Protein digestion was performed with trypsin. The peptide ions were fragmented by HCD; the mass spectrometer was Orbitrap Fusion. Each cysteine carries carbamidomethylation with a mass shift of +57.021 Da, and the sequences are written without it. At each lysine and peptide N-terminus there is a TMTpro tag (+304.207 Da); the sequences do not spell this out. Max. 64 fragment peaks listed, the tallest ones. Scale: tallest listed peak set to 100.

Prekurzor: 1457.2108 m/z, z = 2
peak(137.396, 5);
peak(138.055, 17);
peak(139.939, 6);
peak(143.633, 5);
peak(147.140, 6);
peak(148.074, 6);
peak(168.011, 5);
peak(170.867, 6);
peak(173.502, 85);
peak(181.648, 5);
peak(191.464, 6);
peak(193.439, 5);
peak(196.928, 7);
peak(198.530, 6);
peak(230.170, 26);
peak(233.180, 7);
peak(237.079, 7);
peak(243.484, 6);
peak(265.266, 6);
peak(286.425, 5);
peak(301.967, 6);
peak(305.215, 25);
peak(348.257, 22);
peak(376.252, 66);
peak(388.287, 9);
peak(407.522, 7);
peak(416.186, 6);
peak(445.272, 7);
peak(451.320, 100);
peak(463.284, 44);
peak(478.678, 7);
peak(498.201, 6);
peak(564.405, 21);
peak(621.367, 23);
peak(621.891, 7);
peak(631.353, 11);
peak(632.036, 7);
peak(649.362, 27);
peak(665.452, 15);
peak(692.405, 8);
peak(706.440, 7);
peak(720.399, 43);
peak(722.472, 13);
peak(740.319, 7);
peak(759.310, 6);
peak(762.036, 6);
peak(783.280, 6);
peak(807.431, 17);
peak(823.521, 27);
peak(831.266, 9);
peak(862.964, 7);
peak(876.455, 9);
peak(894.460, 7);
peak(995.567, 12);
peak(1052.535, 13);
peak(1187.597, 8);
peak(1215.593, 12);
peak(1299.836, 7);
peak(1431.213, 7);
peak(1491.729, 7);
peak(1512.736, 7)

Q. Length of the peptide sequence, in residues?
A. The peptide is 22 residues long.

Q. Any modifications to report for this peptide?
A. No, nothing to report.

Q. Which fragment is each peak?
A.
- 451.320: y1
- 564.405: y2
- 665.452: y3
- 722.472: y4
- 823.521: y5
- 995.567: y7
- 1512.736: y12
- 376.252: b1
- 463.284: b2
- 649.362: b3
- 720.399: b4
- 807.431: b5
- 894.460: b6
- 1052.535: b8
- 1215.593: b9
- 445.272: b2-H2O
- 631.353: b3-H2O
- 876.455: b6-H2O
- 348.257: a1
- 621.367: a3
- 692.405: a4
- 1187.597: a9
- 305.215: whole tag

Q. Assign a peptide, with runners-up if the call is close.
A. ASWASSTGYWGEDSEGDTGTIK (secure)

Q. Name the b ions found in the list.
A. b1, b2, b3, b4, b5, b6, b8 and b9.

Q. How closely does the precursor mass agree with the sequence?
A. Theory gives m/z 1457.2053; the error is then +3.7 ppm.